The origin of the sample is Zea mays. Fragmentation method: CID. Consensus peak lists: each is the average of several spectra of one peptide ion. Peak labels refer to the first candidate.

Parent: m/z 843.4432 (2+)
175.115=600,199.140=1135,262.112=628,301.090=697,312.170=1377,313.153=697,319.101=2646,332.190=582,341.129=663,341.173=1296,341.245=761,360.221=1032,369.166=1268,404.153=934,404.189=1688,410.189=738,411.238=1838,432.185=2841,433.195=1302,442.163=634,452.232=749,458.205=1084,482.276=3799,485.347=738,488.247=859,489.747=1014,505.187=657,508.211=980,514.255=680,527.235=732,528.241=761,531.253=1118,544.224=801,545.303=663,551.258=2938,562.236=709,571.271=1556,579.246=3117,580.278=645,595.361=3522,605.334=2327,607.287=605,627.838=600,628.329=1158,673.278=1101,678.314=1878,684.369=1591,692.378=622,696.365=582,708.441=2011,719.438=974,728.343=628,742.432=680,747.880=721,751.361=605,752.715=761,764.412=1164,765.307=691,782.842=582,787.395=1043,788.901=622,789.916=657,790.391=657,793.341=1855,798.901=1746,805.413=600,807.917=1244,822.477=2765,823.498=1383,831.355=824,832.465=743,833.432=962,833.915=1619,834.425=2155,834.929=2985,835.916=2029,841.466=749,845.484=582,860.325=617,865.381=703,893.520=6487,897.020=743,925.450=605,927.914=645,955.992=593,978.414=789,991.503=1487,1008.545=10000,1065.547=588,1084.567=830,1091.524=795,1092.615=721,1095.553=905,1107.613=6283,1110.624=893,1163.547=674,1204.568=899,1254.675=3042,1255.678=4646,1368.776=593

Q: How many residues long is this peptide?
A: Its length is 15 residues.

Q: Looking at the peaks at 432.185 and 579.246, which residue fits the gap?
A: Difference 147.061, in line with phenylalanine (F) (residue mass 147.068).

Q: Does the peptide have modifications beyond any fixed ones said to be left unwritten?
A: Yes, record carbamidomethylation on C3.

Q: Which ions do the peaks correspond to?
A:
- y9, 1008.545
- y8, 893.520
- y10, 1107.613
- y11 isotope, 1255.678
- y4, 482.276
- y5, 595.361
- b5, 579.246
- y11, 1254.675
- precursor-NH3²⁺, 834.929
- a5, 551.258
- b4, 432.185
- y7, 822.477
- b3, 319.101
- precursor-H2O²⁺, 834.425
- y6, 708.441
- b6, 678.314
- b7, 793.341
- y3, 411.238
- y14-H2O²⁺, 798.901
- a4, 404.189
- y12²⁺, 684.369
- y9-NH3, 991.503
- y2, 312.170
- internal FVDA, 433.195
- y14²⁺, 807.917
- y13²⁺, 764.412
- internal LFV, 360.221
- internal SC[Carbamidomethyl]LF, 508.211
- b11, 1204.568
- b10, 1091.524
- b9, 978.414
- b14-NH3²⁺, 747.880
- b3-H2O, 301.090
- y10-H2O²⁺, 545.303
- y1, 175.115
- y11²⁺, 627.838

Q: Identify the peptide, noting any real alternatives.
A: ASC[Carbamidomethyl]LFVDANLLAVHR (confidence 0.99)

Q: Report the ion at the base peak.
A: That's y9 at m/z 1008.545, in other words the last 9 residues (DANLLAVHR), charge 1+.

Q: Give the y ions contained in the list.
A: y1, y2, y3, y4, y5, y6, y7, y8, y9, y10, y11, y12, y13 and y14.